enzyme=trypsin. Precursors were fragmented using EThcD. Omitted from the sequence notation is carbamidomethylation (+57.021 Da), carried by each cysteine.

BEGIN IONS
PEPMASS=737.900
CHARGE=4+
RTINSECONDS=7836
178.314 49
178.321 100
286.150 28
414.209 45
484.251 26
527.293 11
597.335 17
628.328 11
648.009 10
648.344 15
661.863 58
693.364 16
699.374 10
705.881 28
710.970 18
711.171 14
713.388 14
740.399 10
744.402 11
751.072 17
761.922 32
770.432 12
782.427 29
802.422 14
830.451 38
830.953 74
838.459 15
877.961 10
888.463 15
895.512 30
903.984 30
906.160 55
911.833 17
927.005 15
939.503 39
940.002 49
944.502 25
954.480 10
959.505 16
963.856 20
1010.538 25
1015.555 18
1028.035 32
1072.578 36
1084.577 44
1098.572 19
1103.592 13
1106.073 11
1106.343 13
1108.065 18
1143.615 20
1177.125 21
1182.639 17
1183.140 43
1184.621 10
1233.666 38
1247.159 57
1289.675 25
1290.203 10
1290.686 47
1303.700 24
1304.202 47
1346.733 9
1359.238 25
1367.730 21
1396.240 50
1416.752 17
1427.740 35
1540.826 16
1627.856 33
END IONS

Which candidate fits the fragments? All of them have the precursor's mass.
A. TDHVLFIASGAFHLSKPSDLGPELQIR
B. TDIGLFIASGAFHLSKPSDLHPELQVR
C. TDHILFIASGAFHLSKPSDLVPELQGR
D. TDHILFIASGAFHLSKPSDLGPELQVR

C. b, y, c and z ions matched to peaks: 5 for A, 7 for B, 35 for C and 31 for D.

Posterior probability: 0.99
Interpreted peaks: y6 (699.374); y13^2+ (713.388); y15^2+ (838.459); z7 (782.427); z8 (895.512); z9 (1010.538); z12^2+ (661.863); z14^2+ (761.922); z15^2+ (830.451); z16^2+ (903.984); z17^2+ (939.503); z21^2+ (1103.592); z22^2+ (1177.125); z23^2+ (1233.666); z24^2+ (1290.203); z25^3+ (906.160); z26^3+ (944.502); c4 (484.251); c5 (597.335); c6 (744.402); c9 (1015.555); c10 (1072.578); c11 (1143.615); c12 (1290.686); c13 (1427.740); c14 (1540.826); c15 (1627.856); c17^2+ (927.005); c19^2+ (1028.035); c20^2+ (1084.577); c22^2+ (1182.639); c23^2+ (1247.159); c24^2+ (1303.700); c25^2+ (1367.730); c26^2+ (1396.240); z10+1 (1098.572); b12-18^2+ (628.328); c12-1 (1289.675); z15^2+ isotope (830.953); z17^2+ isotope (940.002); c22^2+ isotope (1183.140); c24^2+ isotope (1304.202)